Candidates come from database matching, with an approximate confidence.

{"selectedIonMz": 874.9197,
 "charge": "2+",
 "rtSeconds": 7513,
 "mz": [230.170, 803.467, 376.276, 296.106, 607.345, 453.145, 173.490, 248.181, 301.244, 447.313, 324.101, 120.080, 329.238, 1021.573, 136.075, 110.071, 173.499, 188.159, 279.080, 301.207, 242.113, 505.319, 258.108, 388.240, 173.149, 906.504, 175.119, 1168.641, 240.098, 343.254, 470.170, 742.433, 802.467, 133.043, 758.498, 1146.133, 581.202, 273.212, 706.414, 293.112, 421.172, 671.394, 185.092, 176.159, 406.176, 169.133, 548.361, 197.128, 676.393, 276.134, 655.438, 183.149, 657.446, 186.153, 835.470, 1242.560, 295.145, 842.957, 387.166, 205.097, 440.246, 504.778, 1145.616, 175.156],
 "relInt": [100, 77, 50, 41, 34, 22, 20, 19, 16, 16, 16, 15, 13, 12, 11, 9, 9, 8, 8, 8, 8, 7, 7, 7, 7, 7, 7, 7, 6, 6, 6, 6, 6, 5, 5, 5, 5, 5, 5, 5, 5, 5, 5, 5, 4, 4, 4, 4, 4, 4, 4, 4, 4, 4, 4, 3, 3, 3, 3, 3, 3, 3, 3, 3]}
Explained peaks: y1 376.276, y2 447.313, y3 607.345, y4 706.414, y5 803.467, y7 1021.573, y8 1168.641, b2 324.101, b3 453.145, b4 581.202, a1 133.043, a2 296.106, internal PV-CO 169.133, internal PV 197.128, internal EQ-H2O 240.098, internal EQ 258.108, internal QF 276.134, internal YE 293.112, internal FF 295.145, internal YEQ 421.172, F immonium 120.080, Y immonium 136.075, tag ion 230.170
Putative peptide: C[+57.0215]YEQFFAPVC[+57.0215]AK[+229.1629] (confidence 99%)
PTMs: carbamidomethylation on C1, carbamidomethylation on C10 and a TMT 6/10/11-plex tag on K12
Chemical formula: C77[13C]4H118N17[15N]O21S2
Precursor mass error: -0.9 ppm
Intensity explained: 63%
Backbone bonds with an ion: 9 of 11
Residues whose order the peaks leave open: C1-Y2, F6-A7

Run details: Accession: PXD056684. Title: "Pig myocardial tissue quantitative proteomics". Taxonomy: Sus scrofa domesticus. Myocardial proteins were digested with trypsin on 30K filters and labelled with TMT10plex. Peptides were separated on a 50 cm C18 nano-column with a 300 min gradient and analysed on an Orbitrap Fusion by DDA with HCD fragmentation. Recorded for this sample: strain: Large White; material: myocardial tissue. The protein sample was treated with trypsin for digestion. The fragmentation method was HCD, and the measurements were made on Orbitrap Fusion.